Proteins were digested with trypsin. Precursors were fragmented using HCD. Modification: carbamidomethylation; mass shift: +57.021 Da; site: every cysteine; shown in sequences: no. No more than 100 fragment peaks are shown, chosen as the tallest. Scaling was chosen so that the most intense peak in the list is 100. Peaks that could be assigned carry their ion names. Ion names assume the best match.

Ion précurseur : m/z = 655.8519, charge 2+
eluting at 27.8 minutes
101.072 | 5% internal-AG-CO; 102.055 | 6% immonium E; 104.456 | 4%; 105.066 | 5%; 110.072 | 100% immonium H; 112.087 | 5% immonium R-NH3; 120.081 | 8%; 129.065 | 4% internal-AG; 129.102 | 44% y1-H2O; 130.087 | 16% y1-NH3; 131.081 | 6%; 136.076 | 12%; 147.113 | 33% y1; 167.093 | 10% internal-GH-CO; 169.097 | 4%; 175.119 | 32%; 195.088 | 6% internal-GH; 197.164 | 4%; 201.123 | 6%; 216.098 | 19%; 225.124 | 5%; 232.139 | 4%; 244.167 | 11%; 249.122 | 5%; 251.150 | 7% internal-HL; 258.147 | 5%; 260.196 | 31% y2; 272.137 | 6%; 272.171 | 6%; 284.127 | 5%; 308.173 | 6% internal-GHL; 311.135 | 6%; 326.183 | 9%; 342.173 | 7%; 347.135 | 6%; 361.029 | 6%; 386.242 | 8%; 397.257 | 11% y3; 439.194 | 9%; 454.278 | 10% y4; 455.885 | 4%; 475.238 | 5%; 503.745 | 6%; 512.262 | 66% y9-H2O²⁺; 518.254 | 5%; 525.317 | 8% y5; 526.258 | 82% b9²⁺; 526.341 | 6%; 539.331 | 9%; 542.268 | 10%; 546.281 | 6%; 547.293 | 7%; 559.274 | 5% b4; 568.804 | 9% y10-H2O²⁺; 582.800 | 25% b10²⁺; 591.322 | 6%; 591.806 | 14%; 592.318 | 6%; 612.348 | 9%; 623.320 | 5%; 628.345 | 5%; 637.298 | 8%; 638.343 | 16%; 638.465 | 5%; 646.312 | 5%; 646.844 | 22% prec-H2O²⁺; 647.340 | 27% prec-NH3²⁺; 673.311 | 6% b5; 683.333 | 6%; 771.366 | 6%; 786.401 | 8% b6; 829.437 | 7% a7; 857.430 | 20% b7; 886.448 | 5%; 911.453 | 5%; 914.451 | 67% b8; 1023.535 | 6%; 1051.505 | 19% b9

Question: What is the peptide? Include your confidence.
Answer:
  RLCENIAGHLK 0.99

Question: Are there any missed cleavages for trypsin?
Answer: 1; cleavage was missed after R1.

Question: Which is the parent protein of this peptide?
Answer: Catalase (Cat, P24270), residues 458 to 468 (not unique: other genes encoding it, 1).

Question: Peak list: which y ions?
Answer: y1, y2, y3, y4 and y5.

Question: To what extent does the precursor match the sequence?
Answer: m/z (calc) = 655.8535; error = -2.5 ppm.